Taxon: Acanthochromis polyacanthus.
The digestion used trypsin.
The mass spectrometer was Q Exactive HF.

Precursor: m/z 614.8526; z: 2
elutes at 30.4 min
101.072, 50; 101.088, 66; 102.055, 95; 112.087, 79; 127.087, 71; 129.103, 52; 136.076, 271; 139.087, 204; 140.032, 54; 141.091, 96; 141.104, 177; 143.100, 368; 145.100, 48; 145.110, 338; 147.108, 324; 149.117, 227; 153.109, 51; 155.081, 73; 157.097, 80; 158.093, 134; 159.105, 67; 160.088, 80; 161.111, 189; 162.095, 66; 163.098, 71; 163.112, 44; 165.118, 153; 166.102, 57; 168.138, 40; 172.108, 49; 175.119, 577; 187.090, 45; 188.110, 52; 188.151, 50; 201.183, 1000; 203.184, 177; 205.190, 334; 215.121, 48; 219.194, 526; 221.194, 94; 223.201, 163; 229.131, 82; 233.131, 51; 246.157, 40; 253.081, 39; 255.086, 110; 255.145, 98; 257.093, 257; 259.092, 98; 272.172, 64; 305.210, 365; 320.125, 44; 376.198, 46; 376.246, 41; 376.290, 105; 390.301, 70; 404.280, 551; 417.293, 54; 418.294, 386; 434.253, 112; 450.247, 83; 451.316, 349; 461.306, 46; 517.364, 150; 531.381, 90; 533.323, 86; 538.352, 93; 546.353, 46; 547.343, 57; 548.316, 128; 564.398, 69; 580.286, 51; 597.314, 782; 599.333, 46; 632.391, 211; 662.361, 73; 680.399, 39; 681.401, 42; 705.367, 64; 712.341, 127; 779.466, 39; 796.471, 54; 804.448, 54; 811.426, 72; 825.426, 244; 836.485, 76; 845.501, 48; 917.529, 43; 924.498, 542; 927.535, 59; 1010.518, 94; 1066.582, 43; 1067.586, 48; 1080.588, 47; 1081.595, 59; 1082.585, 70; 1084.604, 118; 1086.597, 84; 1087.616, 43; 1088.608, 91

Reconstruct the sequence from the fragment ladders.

Given a precursor m/z of 614.8526 and a charge of 2+, the neutral mass equals 1227.691 Da.

Reading the y ions from the C-terminus, with water plus a proton (19.018) as the start:
y1 175.119: +156.101 = R
y2 246.157: +71.038 = A
y4 450.247: +204.090 = possibly F + G (order not shown)
y5 597.314: +147.067 = F
y6 712.341: +115.027 = D
y7 825.426: +113.085 = L/I
Gap from the last y ion to MH+: 403.27 = V with the terminal +304.21

b ions read from the N-terminal end; the starting point is a proton (1.007):
b1 404.280: +403.273 = V with the terminal +304.21
b2 517.364: +113.084 = L/I
b3 632.391: +115.027 = D
b4 779.466: +147.075 = F
b5 836.485: +57.019 = G
What is left from the last b ion to MH+ less water: 374.20 = an open gap

Across the two ladders, b 836.485 to the complement of y 246.157: 147.06 = F

This spectrum was matched to (+304.21)-VIDFGFAR, which has a computed mass of 1227.692 Da. These steps cannot tell L from I.

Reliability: 0.99
Annotation: 112.087 [immonium R-NH3], 158.093 [y1-NH3], 175.119 [y1], 229.131 [y2-NH3], 246.157 [y2], 320.125 [internal DFG], 376.198 [y3-NH3], 376.290 [a1], 404.280 [b1], 450.247 [y4], 517.364 [b2], 580.286 [y5-NH3], 597.314 [y5], 632.391 [b3], 712.341 [y6], 779.466 [b4], 825.426 [y7], 836.485 [b5]